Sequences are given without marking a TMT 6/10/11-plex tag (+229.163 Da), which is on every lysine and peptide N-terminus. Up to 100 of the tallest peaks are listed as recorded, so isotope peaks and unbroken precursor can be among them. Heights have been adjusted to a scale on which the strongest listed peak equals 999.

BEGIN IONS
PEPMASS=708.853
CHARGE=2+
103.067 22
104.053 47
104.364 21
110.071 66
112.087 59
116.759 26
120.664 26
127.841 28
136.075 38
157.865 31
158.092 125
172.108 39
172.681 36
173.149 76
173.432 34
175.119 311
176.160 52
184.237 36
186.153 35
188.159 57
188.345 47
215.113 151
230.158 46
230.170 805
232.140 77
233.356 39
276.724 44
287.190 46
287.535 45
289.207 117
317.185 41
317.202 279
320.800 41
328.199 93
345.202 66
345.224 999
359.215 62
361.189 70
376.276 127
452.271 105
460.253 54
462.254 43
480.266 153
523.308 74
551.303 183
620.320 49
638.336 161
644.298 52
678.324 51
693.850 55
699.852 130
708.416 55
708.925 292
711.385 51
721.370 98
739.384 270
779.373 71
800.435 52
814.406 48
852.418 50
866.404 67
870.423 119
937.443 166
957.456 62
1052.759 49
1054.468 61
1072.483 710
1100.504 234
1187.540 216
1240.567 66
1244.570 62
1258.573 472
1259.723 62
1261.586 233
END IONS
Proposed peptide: SYASTMSDLGR - almost certain
Modified residues: only the fixed ones; Formula: C56[13C]4H98N15[15N]O21S; Theoretical neutral mass: 1415.6918 Da; Backbone bonds with an ion: 10 of 10; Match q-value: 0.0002; Precursor neutral mass: 1415.691 Da; Order taken from the database: none
Annotation: y1 = 175.119; y2 = 232.140; y3 = 345.224; y4 = 460.253; y6 = 678.324; y7 = 779.373; y8 = 866.404; y9 = 937.443; y10 = 1100.504; b1 = 317.202; b2 = 480.266; b3 = 551.303; b4 = 638.336; b5 = 739.384; b6 = 870.423; b7 = 957.456; b8 = 1072.483; y1-NH3 = 158.092; y2-NH3 = 215.113; y3-NH3 = 328.199; b2-H2O = 462.254; b4-H2O = 620.320; b5-H2O = 721.370; b6-H2O = 852.418; b8-H2O = 1054.468; a1 = 289.207; a2 = 452.271; a3 = 523.308; a5 = 711.385; prec-H2O++ = 699.852; M immonium = 104.053; R-NH3 immonium = 112.087; Y immonium = 136.075; intact tag = 230.170

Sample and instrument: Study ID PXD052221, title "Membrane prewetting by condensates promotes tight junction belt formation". Species: Canis lupus familiaris. Sample details: strain: MDCK-II. The peptides come from proteins digested with trypsin. Acquisition was done on Orbitrap Fusion Lumos.